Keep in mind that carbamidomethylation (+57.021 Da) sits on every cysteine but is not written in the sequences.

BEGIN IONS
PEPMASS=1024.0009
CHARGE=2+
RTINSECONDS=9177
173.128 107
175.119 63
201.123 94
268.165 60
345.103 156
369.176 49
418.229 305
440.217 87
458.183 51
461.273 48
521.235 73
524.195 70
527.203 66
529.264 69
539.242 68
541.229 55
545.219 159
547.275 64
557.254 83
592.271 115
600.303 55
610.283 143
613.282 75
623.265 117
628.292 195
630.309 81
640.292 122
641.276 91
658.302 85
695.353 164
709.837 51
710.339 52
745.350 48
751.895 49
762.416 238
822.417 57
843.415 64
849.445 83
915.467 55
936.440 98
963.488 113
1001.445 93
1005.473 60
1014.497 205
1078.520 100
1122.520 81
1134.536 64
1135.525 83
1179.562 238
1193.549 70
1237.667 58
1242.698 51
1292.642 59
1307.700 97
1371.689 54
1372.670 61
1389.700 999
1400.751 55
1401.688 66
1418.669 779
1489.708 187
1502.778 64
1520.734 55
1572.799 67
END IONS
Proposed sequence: TVDNDLPITDNSPGFGSVAK [99%]
Mods: none
Precursor mass error: -1.6 ppm
Bonds covered: 10 of 19
Measured neutral mass: 2045.987 Da
Marked peaks: a2 at 173.13; b2 at 201.12; int(DND) at 345.10; y5 at 461.27; b5-H2O at 527.20; b5 at 545.22; int(PITDNS) at 628.29; a6 at 630.31; b6-H2O at 640.29; b6-NH3 at 641.28; b6 at 658.30; y14^2+ at 695.35; y15^2+ at 751.90; y8 at 762.42; y9 at 849.45; y10 at 963.49; y11 at 1078.52; y12 at 1179.56; y13 at 1292.64; y14-H2O at 1371.69; y14-NH3 at 1372.67; y14 at 1389.70; y15 at 1502.78

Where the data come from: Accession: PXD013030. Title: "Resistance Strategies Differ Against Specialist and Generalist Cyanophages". Sample conditions: organism: Synechococcus; treatment: cyanophage infection. Proteolytic enzyme: trypsin. Spectra were acquired by HCD fragmentation; the instrument was Q Exactive.